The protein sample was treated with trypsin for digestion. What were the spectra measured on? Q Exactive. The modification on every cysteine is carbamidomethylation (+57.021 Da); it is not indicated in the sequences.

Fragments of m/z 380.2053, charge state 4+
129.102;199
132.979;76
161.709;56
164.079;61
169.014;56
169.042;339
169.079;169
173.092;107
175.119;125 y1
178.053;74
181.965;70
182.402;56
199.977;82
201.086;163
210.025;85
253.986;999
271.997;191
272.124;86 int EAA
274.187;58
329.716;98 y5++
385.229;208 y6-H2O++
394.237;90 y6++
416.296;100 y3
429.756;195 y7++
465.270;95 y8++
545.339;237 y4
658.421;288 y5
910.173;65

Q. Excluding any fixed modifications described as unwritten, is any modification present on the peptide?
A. Negative.

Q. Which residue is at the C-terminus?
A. Arginine (R).

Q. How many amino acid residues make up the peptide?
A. The peptide has 13 residues.

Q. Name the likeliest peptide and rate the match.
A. KMAEEAAELEKLR
Estimated confidence: 0.99
Other contenders: none close